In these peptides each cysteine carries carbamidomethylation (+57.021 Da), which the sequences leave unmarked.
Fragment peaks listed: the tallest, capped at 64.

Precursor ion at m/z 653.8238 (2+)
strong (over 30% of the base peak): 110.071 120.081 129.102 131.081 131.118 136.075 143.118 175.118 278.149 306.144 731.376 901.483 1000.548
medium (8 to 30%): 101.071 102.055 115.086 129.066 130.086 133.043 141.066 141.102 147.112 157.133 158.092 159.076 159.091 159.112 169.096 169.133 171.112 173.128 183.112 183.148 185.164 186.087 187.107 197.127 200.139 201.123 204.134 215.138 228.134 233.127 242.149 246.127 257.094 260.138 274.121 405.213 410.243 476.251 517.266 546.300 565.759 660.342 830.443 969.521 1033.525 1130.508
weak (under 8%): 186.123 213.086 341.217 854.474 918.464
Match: LCPAM[+15.9949]DIELTK, probability 60%
Precursor neutral mass: 1305.633 Da
Marked peaks:
147.112	y1+
1033.525	y9+
517.266	y9++
274.121	b2+
129.102	y1-H2O+
130.086	y1-NH3+
918.464	y8-H2O+
969.521	y9-CH4SO+
246.127	a2+
102.055	imm E
133.043	imm C(cam)

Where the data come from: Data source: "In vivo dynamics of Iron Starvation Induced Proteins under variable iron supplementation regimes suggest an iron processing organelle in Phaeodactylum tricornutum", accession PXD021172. The material is from Phaeodactylum tricornutum. Experimental condition: material: cells. Digest: trypsin. Tandem mass spectra were obtained on Q Exactive Plus.